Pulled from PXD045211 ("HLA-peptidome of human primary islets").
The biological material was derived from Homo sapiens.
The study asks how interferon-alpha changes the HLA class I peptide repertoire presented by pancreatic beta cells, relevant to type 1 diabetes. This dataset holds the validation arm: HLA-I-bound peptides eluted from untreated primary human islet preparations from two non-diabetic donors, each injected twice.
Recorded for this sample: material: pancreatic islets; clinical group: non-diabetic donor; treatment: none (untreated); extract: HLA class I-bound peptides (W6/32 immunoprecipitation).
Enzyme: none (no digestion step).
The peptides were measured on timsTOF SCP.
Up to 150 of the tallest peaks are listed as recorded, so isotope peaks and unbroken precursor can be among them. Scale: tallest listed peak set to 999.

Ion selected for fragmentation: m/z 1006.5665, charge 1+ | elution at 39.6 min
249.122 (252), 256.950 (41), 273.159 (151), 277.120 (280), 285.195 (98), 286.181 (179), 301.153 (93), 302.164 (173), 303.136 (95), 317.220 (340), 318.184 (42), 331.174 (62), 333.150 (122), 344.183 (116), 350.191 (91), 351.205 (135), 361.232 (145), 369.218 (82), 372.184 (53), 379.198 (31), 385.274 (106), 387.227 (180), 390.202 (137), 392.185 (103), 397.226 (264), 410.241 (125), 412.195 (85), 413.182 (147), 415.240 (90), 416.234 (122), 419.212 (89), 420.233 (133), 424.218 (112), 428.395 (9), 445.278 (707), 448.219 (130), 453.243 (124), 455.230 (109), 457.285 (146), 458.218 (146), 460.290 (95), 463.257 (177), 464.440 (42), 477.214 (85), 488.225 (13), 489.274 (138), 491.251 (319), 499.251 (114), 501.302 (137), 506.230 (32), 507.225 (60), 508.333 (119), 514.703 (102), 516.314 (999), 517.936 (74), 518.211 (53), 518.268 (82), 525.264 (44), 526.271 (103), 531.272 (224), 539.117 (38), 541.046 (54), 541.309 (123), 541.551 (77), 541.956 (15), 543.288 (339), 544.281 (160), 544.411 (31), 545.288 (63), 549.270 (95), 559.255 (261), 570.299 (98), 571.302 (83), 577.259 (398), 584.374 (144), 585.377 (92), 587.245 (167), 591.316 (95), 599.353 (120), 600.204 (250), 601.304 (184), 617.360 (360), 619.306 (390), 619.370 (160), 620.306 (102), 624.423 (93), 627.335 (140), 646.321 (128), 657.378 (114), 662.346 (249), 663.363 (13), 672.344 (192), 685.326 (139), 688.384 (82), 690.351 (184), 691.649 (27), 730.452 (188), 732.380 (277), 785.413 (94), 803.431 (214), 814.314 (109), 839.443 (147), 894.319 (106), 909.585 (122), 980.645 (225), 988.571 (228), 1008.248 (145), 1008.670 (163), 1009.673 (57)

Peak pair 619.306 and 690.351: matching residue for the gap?
Observed 71.045, residue mass 71.037, matched to alanine (A).

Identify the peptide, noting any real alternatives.
1. FEITAGALGK (0.99)

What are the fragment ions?
317.220 is y3; 445.278 is y5; 516.314 is y6; 617.360 is y7; 730.452 is y8; 277.120 is b2; 390.202 is b3; 491.251 is b4; 619.306 is b6; 690.351 is b7; 803.431 is b8; 599.353 is y7-H2O; 544.281 is b5-H2O; 601.304 is b6-H2O; 672.344 is b7-H2O; 785.413 is b8-H2O; 249.122 is a2; 463.257 is a4; 591.316 is a6; 662.346 is a7; 286.181 is internal ITA; 301.153 is internal TAGA; 344.183 is internal EIT; 545.288 is b5-H2O 13C; 620.306 is b6 13C